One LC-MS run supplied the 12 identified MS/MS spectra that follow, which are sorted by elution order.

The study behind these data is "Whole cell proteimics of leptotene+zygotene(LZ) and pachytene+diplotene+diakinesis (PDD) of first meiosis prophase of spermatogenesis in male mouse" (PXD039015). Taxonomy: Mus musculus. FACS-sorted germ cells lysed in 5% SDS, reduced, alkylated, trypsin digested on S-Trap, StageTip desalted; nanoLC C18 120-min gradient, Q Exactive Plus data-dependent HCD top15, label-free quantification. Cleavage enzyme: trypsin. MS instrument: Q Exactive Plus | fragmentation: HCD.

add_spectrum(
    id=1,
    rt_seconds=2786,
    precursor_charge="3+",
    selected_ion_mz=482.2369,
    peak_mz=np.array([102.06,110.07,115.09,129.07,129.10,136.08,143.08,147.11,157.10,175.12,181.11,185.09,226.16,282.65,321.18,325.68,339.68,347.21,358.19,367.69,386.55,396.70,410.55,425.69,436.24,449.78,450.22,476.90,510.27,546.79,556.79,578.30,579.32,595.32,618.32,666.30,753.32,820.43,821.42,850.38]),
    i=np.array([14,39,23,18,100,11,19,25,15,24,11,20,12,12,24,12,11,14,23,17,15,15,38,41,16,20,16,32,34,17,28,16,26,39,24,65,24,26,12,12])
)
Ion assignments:
* 102.06 = Imm-E
* 129.10 = y(1)-H2O
* 147.11 = y(1)
* 321.18 = y(3)
* 425.69 = y(8)^2+
* 450.22 = y(4)
* 578.30 = b(6)-NH3
* 595.32 = b(6)
* 666.30 = y(6)
* 753.32 = y(7)
* 850.38 = y(8)
Rank 1: TPKPGNPSSEESSK - 90%
Precursor error: +3.3 ppm

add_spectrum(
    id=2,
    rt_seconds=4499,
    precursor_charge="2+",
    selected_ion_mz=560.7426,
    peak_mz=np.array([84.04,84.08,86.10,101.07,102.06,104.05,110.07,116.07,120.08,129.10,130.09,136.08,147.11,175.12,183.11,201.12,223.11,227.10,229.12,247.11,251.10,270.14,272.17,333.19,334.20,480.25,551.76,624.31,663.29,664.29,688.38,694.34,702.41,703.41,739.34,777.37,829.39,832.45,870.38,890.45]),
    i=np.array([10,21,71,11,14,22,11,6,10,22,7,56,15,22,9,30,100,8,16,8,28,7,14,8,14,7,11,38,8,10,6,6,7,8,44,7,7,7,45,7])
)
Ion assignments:
* 104.05 = Imm-M
* 136.08 = Imm-Y
* 175.12 = y(1)
* 223.11 = a(2)
* 251.10 = b(2)
* 480.25 = y(4)
* 624.31 = y(6)
* 739.34 = y(7)
* 870.38 = y(8)
Rank 1: SYMDGSAAYR - 99%
Precursor error: +4.6 ppm

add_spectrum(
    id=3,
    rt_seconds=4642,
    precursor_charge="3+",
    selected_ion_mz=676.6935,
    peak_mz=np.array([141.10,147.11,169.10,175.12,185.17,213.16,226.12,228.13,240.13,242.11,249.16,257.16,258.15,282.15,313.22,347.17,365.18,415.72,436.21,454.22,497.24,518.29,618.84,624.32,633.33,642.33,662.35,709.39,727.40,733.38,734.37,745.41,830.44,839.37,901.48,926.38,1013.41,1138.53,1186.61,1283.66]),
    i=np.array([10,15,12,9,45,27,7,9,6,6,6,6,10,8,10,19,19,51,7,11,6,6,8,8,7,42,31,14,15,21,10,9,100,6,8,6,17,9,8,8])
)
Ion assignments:
* 141.10 = AP-CO internal
* 147.11 = y(1)
* 169.10 = AP internal
* 185.17 = a(2)
* 213.16 = b(2)
* 226.12 = PAG internal
* 228.13 = VQ internal
* 240.13 = APA internal
* 257.16 = y(2)-H2O
* 258.15 = y(2)-NH3
* 282.15 = PPS internal
* 415.72 = y(9)^2+
* 518.29 = y(5)
* 633.33 = y(14)-H2O^2+
* 642.33 = y(14)^2+
* 662.35 = y(7)
* 727.40 = b(8)-H2O
* 733.38 = y(8)
* 745.41 = b(8)
* 830.44 = y(9)
* 901.48 = y(10)
* 1186.61 = y(13)
* 1283.66 = y(14)
Rank 1: LVSTATTAPPSTAPAGSGSVQK - 90%
Precursor error: +2.5 ppm

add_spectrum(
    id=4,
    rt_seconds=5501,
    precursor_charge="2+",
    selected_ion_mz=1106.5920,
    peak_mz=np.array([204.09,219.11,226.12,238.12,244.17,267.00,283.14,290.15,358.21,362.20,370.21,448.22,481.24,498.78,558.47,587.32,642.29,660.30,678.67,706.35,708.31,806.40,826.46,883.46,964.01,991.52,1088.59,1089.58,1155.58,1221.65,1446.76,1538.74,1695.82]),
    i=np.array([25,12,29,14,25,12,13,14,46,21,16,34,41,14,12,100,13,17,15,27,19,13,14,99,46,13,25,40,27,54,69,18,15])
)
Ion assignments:
* 226.12 = PQ internal
* 283.14 = GPQ internal
* 362.20 = y(3)
* 481.24 = PTGPQ internal
* 587.32 = y(5)
* 883.46 = y(8)
* 964.01 = y(18)^2+
* 991.52 = b(10)
* 1088.59 = b(11)
* 1221.65 = y(11)
* 1446.76 = y(13)
Rank 1: TALPTGPQPQPQLPAQPQSQK - 90%
Precursor error: +2.1 ppm

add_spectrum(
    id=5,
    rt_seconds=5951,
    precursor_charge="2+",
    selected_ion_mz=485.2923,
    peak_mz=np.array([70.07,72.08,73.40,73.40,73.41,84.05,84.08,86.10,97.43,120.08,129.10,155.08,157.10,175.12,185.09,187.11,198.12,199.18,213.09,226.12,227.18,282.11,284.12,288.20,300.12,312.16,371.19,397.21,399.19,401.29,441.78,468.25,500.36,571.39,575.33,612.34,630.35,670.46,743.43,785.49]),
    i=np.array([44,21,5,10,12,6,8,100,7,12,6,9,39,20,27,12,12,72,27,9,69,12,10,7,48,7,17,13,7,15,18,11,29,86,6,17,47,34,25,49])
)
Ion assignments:
* 70.07 = Imm-P
* 72.08 = Imm-V
* 86.10 = Imm-L/I
* 157.10 = a(2)
* 175.12 = y(1)
* 185.09 = b(2)
* 199.18 = LL-CO internal
* 213.09 = PD internal
* 227.18 = LL internal
* 282.11 = b(3)-H2O
* 288.20 = y(2)
* 300.12 = b(3)
* 312.16 = PDV internal
* 371.19 = a(4)
* 399.19 = b(4)
* 401.29 = y(3)
* 441.78 = y(8)^2+
* 500.36 = y(4)
* 571.39 = y(5)
* 670.46 = y(6)
* 785.49 = y(7)
Rank 1: SPDVAVLLR - 99%
Precursor error: +4.7 ppm

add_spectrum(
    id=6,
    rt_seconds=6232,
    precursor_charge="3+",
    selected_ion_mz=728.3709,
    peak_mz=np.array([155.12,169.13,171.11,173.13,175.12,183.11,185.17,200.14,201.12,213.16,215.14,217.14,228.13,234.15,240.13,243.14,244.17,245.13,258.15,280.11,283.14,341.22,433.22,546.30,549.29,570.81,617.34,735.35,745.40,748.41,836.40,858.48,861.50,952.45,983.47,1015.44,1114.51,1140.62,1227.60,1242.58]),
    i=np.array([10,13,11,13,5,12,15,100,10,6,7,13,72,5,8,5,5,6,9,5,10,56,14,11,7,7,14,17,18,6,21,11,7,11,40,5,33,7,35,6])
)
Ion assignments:
* 171.11 = b(2)
* 234.15 = y(2)
* 240.13 = b(3)-H2O
* 258.15 = b(3)
* 748.41 = y(6)
* 861.50 = y(7)
Rank 1: LGSLEYDENTSIIFRPNSK - 90%
Precursor error: +0.1 ppm

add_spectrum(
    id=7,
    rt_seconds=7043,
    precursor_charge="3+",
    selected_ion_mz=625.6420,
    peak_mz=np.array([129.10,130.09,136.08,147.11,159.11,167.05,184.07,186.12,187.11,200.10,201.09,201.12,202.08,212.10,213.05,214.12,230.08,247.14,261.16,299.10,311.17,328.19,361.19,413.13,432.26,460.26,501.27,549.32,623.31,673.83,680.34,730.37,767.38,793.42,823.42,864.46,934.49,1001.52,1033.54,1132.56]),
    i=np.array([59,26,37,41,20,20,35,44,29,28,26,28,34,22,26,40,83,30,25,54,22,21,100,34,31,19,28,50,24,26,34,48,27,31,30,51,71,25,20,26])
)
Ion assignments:
* 129.10 = y(1)-H2O
* 130.09 = y(1)-NH3
* 136.08 = Imm-Y
* 147.11 = y(1)
* 159.11 = SV-CO internal
* 187.11 = SV internal
* 202.08 = a(2)
* 213.05 = b(2)-NH3
* 230.08 = b(2)
* 261.16 = y(2)
* 299.10 = b(3)-H2O
* 328.19 = VLD internal
* 501.27 = y(8)^2+
* 673.83 = y(11)^2+
* 680.34 = y(5)
* 730.37 = y(12)^2+
* 793.42 = y(6)
* 823.42 = y(14)^2+
* 864.46 = y(7)
* 1001.52 = y(8)
* 1132.56 = y(9)
Rank 1: NDSVLDVMHAIYQQNK - 99%
Precursor error: +2.6 ppm

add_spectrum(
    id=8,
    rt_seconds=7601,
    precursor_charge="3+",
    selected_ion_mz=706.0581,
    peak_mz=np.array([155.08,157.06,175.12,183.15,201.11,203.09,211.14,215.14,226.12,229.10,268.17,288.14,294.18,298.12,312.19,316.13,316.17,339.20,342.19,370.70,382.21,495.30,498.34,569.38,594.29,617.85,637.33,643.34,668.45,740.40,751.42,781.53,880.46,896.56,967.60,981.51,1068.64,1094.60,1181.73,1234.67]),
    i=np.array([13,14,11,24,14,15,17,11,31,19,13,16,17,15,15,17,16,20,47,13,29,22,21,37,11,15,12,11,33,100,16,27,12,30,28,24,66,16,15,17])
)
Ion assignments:
* 203.09 = b(2)
* 268.17 = IPG internal
* 316.17 = b(3)
* 339.20 = PQI internal
* 370.70 = y(7)^2+
* 382.21 = PGIN internal
* 594.29 = PPNVAD internal
* 617.85 = y(12)^2+
* 643.34 = y(6)
* 740.40 = y(7)
* 1234.67 = y(12)
Rank 1: MALVEPQIPGINIPPNVADK - 90%
Precursor error: +6.0 ppm

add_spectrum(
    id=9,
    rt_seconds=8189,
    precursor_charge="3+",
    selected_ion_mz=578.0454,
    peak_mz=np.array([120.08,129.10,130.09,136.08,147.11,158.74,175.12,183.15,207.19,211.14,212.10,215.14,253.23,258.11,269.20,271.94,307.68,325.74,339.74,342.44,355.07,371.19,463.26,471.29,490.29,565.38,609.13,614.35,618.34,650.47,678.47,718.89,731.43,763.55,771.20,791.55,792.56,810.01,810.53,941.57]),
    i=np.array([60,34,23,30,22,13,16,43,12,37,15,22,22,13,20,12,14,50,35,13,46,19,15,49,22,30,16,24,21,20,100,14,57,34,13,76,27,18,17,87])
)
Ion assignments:
* 129.10 = y(1)-H2O
* 130.09 = y(1)-NH3
* 147.11 = y(1)
* 183.15 = a(2)
* 211.14 = b(2)
* 215.14 = LT internal
* 258.11 = QE internal
* 339.74 = b(6)^2+
* 371.19 = LQE internal
* 471.29 = y(8)^2+
* 490.29 = y(4)
* 565.38 = PLRVV internal
* 618.34 = y(5)
* 650.47 = a(6)
* 678.47 = b(6)
* 731.43 = y(6)
* 763.55 = a(7)
* 791.55 = b(7)
* 810.01 = y(14)^2+
* 941.57 = y(8)
Rank 1: IPLRVVIPLLQELTK - 99%
Precursor error: +7.0 ppm

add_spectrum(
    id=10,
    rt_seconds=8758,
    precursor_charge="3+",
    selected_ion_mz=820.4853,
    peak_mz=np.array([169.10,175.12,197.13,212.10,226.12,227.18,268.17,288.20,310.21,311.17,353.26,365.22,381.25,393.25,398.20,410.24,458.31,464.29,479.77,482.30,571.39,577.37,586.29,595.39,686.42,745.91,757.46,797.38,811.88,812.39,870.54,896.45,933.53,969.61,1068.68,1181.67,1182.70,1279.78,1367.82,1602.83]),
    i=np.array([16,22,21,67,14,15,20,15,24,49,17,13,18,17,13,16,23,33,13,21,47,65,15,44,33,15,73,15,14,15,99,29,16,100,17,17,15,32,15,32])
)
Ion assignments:
* 169.10 = b(2)
* 175.12 = y(1)
* 197.13 = PV internal
* 212.10 = PN internal
* 226.12 = PQ internal
* 227.18 = LI internal
* 268.17 = b(3)
* 288.20 = y(2)
* 310.21 = PVI internal
* 311.17 = PNV internal
* 353.26 = a(4)
* 381.25 = b(4)
* 398.20 = VSPN internal
* 410.24 = PNVV internal
* 458.31 = y(4)
* 464.29 = b(5)-H2O
* 482.30 = b(5)
* 571.39 = y(5)
* 577.37 = b(6)-H2O
* 586.29 = PQSSVS internal
* 595.39 = b(6)
* 686.42 = y(6)
* 757.46 = y(7)
* 870.54 = y(8)
* 969.61 = y(9)
* 1068.68 = y(10)
* 1279.78 = y(12)
Rank 1: APVITIPQSSVSPNVVIADLGLIR - 99%
Precursor error: +7.4 ppm

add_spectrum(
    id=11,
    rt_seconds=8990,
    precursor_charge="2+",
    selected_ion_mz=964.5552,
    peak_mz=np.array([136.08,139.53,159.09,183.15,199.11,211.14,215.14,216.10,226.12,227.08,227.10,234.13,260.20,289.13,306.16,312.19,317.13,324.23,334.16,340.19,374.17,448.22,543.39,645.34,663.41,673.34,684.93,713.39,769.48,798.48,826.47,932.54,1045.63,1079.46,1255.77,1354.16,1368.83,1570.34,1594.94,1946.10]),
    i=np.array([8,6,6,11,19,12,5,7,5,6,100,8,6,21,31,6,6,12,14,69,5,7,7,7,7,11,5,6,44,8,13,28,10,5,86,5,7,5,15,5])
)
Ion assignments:
* 136.08 = Imm-Y
* 159.09 = Imm-W
* 183.15 = LP-CO internal
* 199.11 = PE-CO internal
* 211.14 = LP internal
* 227.10 = PE internal
* 260.20 = y(2)
* 306.16 = a(2)
* 324.23 = LPL internal
* 334.16 = b(2)
* 340.19 = PEL internal
* 374.17 = FPE internal
* 543.39 = y(5)
* 645.34 = a(5)
* 663.41 = PELPLL internal
* 673.34 = b(5)
* 684.93 = y(12)^2+
* 713.39 = PLLYPE internal
* 769.48 = y(7)
* 932.54 = y(8)
* 1045.63 = y(9)
* 1255.77 = y(11)
* 1368.83 = y(12)
* 1594.94 = y(14)
Rank 1: WFPELPLLYPEIGLLK - 99%
Precursor error: +5.2 ppm

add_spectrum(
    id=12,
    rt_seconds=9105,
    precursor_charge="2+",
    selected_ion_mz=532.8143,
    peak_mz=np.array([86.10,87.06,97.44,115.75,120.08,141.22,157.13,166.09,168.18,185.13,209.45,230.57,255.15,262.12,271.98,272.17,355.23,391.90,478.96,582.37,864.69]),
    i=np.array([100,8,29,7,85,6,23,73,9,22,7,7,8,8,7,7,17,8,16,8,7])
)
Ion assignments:
* 86.10 = Imm-L/I
* 87.06 = Imm-N
* 120.08 = Imm-F
* 157.13 = a(2)
* 166.09 = y(1)
* 185.13 = b(2)
* 262.12 = FN internal
* 355.23 = b(4)
Rank 1: ALLGIFNGIF - 90%
Precursor error: +7.0 ppm